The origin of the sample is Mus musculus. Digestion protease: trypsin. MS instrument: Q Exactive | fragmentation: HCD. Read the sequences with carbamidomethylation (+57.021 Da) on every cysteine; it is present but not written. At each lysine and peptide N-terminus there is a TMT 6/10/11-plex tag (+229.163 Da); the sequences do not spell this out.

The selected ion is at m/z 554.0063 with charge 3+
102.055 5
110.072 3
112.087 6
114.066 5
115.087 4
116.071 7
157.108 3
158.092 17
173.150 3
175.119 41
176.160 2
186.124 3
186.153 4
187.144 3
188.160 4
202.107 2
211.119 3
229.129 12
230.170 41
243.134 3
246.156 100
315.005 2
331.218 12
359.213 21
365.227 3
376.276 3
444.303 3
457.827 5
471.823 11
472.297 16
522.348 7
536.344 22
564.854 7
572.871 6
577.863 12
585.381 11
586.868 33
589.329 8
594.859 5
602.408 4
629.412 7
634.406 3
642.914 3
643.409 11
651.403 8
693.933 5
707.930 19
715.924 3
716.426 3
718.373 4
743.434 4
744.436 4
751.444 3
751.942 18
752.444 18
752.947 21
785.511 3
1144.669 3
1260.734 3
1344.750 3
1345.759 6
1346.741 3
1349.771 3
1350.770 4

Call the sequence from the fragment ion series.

With a charge of 3+, the precursor at m/z 554.0063 amounts to 1658.997 Da as a neutral molecule.

y ladder, starting at 19.018 for water plus a proton, read from the C-terminus:
y1 175.119: +156.101 = R
y2 246.156: +71.037 = A
y 589.329: +343.173 = a stretch that the mass alone does not identify
y 718.373: +129.044 = E
Step from the last y ion to MH+: 941.63 = a stretch that the mass alone does not identify

b ladder (N-terminus first), start = proton (1.007):
b1 359.213: +358.206 = E with the terminal +229.16
b2 472.297: +113.084 = L/I
b3 585.381: +113.084 = L/I

From b 585.381, y 718.373 and the neutral mass: 357.26 = K(+229.16)

Partial sequence: ELLKE[343.173 Da]AR. I and L are not distinguished.

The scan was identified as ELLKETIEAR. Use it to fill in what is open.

- TIE: calculated 343.174, observed 343.173
Total: 1658.997 Da calculated, 1658.997 Da from the precursor.

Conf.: 99%
What each peak is: 102.055 immonium E | 112.087 immonium R-17 | 157.108 y1-18 | 158.092 y1-17 | 175.119 y1 | 229.129 y2-17 | 230.170 intact tag | 243.134 internal IE | 246.156 y2 | 331.218 a1 | 359.213 b1 | 444.303 a2 | 471.823 b4(2+) | 472.297 b2 | 536.344 b5(2+) | 577.863 b6-18(2+) | 585.381 b3 | 586.868 b6(2+) | 589.329 y5 | 594.859 y8(2+) | 634.406 b7-18(2+) | 643.409 b7(2+) | 651.403 y9(2+) | 707.930 b8(2+) | 718.373 y6